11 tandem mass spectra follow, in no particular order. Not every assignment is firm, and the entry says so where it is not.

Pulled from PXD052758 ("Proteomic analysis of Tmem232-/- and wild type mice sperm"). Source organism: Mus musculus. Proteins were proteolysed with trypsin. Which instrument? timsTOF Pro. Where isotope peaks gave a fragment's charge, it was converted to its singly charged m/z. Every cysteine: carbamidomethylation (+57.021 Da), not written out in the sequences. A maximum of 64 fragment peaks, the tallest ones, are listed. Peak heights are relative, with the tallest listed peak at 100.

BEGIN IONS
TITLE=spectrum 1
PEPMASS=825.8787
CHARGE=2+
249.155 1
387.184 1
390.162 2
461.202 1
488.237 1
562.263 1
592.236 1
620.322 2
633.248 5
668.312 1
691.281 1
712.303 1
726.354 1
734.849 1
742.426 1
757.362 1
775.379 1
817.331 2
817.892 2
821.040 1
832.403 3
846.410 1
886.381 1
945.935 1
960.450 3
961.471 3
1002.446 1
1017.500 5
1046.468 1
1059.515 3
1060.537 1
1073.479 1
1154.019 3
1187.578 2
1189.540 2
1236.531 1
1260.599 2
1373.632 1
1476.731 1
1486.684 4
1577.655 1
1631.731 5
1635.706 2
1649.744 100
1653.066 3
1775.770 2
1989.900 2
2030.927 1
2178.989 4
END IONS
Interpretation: NYDAQVNAQQWADK [90%]
Peak labels:
1059.52 → y9
960.45 → y8
1187.58 → y10
775.38 → y6
846.41 → y7
1373.63 → y12
592.24 → b5
757.36 → y6-H2O

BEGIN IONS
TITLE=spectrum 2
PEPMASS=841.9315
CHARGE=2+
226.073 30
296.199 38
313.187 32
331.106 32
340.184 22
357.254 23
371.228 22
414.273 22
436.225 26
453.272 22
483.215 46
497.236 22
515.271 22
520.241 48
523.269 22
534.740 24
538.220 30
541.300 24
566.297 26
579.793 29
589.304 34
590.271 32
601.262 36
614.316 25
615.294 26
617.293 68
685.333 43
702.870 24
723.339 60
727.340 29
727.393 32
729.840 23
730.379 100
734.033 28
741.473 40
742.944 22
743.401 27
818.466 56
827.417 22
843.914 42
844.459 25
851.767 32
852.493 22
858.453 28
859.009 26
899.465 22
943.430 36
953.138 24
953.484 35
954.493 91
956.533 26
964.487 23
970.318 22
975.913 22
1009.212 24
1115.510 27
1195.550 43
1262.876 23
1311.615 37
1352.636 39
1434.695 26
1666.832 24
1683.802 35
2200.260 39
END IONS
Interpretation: LENYPIPELGPNDVL [85%]
Peak labels:
730.38 → b6
617.29 → b5
520.24 → b4
953.48 → y9
727.39 → y7
1434.70 → b13-H2O
614.32 → y6
827.42 → b7

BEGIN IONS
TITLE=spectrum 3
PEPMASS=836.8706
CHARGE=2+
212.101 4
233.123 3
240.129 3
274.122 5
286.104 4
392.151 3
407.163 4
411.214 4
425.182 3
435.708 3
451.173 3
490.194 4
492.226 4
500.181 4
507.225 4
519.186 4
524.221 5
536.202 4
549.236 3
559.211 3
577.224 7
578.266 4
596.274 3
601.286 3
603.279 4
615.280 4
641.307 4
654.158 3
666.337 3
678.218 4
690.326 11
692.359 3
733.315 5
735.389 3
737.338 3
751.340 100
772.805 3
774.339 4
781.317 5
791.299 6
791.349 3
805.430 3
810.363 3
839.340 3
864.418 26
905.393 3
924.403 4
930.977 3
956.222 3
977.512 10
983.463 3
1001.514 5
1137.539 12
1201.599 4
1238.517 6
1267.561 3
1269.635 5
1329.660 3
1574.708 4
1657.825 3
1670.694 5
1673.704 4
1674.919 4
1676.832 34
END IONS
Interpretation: TMSSECLLPYYTAH [85%]
Peak labels:
751.34 → y6
864.42 → y7
1137.54 → y9
977.51 → y8
791.30 → b7-H2O
274.12 → internal CL
678.22 → b6-H2O
536.20 → b5
407.16 → b4
490.19 → internal SECL
596.27 → internal PYYTA

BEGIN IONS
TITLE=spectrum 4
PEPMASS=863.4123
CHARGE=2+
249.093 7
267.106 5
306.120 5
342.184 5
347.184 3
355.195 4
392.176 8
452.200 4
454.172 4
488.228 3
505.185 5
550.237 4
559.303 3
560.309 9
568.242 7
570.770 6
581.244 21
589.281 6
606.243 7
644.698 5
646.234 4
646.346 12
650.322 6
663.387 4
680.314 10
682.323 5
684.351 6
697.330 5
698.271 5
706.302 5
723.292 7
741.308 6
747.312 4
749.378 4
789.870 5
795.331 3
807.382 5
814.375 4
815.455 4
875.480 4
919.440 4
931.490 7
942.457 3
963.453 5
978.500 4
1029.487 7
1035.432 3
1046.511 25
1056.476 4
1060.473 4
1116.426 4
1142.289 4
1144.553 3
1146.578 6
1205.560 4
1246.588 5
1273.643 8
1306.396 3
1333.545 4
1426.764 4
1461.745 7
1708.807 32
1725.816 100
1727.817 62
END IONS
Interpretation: HEWQVN[Deamidated]GLDDIKDR [75%]
Peak labels:
1725.82 → parent
1046.51 → y9
581.24 → b4
646.35 → y5
680.31 → b5
1273.64 → y11
1029.49 → y9-NH3
931.49 → y8
267.11 → b2
795.33 → b6

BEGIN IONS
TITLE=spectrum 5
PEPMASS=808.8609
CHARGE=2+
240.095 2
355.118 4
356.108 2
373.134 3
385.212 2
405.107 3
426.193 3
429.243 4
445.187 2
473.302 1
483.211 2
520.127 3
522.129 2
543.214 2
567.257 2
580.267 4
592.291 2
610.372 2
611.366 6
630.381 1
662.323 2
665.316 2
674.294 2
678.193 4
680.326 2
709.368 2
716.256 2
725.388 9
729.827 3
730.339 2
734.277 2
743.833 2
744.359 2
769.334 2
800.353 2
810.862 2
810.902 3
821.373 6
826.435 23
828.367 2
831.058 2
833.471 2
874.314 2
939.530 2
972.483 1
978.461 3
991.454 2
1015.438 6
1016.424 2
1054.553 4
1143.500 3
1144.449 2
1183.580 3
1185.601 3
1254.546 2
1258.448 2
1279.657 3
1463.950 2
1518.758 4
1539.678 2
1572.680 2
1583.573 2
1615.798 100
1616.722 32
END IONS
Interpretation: SADCEDITN[Deamidated]HNVLK [95%]
Peak labels:
826.44 → y7
725.39 → y6
678.19 → b6
1054.55 → y9
1183.58 → y10
729.83 → y12²⁺
800.35 → parent-NH3²⁺
610.37 → y5
874.31 → b8-H2O
592.29 → y10²⁺
939.53 → y8
1258.45 → b11
473.30 → y4

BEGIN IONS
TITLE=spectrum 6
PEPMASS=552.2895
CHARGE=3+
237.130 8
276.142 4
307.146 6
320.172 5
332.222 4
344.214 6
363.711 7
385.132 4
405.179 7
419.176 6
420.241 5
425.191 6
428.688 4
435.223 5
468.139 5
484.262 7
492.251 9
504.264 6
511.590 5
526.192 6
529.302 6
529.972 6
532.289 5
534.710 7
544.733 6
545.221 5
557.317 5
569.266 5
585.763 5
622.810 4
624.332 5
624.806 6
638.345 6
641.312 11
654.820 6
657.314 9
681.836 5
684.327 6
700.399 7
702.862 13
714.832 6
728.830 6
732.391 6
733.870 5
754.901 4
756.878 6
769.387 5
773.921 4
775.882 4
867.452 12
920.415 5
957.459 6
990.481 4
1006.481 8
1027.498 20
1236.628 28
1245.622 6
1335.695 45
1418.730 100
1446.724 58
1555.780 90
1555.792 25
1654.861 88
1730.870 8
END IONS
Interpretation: VHT[Dehydrated]VVDRPQPMTHR [40%]
Peak labels:
1418.73 → y12
1654.86 → parent
1335.70 → y11
1236.63 → y10
1555.79 → y13
641.31 → y5
320.17 → b3

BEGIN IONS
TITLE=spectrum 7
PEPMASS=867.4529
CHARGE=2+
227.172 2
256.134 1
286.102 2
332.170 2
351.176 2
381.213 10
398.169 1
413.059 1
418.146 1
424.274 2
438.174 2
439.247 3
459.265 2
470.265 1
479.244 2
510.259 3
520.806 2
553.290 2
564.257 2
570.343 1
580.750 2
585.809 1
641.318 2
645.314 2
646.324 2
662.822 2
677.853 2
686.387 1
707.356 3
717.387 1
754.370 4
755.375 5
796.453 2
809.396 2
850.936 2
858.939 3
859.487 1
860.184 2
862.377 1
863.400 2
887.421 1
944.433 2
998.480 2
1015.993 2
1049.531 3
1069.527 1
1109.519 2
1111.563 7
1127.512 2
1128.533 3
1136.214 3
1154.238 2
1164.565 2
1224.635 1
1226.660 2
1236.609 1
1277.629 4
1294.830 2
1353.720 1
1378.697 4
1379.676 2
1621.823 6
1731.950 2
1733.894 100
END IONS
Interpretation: LLETIDQLYLEYAK and a sodium ion in place of a proton (+21.982 Da), position not fixed by the fragments [90%]
Peak labels:
1733.89 → parent
381.21 → y3
1111.56 → b9
1378.70 → y11
754.37 → y12²⁺
1277.63 → y10
858.94 → parent-NH3²⁺
707.36 → b6
510.26 → y4
439.25 → b4-H2O
1164.57 → y9
227.17 → b2
570.34 → b5
1224.64 → b10

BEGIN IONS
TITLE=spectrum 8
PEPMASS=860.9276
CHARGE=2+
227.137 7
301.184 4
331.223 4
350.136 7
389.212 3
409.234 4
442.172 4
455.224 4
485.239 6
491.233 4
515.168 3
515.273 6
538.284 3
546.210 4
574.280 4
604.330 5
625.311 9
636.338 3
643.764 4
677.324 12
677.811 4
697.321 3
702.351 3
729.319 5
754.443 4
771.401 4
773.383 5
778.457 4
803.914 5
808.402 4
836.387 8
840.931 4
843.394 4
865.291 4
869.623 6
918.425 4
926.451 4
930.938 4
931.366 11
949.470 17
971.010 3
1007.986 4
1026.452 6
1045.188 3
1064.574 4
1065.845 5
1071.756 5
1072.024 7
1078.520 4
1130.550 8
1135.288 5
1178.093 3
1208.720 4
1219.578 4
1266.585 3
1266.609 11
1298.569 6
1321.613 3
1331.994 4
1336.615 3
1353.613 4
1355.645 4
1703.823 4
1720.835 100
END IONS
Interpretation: [Delta:H(2)C(2)]-DLISHDELFSDIYK [80%]
Peak labels:
1720.84 → parent
949.47 → b8
677.32 → y11²⁺
1266.61 → y10
625.31 → y5
836.39 → b7
227.14 → a2
350.14 → internal FSD
1298.57 → b11
1353.61 → y11
1078.52 → b9-H2O
538.28 → y4
1336.62 → y11-NH3

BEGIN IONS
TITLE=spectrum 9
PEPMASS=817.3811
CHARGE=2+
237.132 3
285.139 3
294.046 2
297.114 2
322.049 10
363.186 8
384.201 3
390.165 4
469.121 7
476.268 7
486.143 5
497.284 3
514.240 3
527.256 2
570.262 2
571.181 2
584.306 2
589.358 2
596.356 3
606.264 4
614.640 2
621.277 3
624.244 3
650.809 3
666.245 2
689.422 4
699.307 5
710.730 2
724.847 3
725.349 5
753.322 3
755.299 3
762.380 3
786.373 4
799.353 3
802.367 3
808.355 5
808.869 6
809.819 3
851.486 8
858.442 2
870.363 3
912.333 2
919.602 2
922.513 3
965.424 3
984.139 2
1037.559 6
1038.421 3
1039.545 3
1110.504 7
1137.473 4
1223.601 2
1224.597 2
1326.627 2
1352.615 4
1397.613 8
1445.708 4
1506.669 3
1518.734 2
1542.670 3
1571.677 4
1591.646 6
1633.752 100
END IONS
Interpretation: HVFIVDDFESFEK + a sodium ion in place of a proton (+21.982 Da) (site open) [40%]
Peak labels:
1633.75 → parent
1397.61 → y11
808.87 → parent-NH3²⁺
699.31 → y11²⁺
808.36 → y6
1137.47 → y9
606.26 → b10²⁺
596.36 → b5
497.28 → b4
384.20 → b3
1038.42 → y8
237.13 → b2

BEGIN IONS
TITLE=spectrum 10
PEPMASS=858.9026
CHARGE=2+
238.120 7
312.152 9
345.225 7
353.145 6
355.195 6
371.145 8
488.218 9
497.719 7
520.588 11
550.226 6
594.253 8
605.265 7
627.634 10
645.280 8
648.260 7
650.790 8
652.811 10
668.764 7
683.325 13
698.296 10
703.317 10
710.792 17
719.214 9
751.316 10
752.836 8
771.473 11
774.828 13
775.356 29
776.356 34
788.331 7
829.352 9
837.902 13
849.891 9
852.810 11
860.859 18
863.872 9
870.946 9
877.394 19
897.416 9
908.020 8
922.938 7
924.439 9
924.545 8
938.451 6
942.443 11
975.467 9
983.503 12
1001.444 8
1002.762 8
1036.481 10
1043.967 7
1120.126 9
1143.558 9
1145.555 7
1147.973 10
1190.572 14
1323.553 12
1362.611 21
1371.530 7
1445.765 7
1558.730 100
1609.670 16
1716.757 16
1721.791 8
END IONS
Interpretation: GTPVN[Deamidated]GSQVTPNCWAK [70%]
Peak labels:
1558.73 → y14
775.36 → y6
1362.61 → y12
1190.57 → y10
942.44 → b10
975.47 → y8
849.89 → parent-H2O²⁺
924.44 → b10-H2O
238.12 → b3-H2O
355.20 → b4

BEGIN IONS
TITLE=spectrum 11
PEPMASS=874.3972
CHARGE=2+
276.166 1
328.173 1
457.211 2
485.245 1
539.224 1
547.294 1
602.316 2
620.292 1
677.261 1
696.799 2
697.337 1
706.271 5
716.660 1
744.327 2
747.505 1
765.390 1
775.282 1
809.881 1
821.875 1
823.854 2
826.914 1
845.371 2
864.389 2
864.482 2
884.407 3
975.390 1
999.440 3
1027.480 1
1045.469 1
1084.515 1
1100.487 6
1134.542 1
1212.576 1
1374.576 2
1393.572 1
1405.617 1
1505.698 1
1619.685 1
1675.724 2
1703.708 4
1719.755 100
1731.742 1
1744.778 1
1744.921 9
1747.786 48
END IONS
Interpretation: no peptide assigned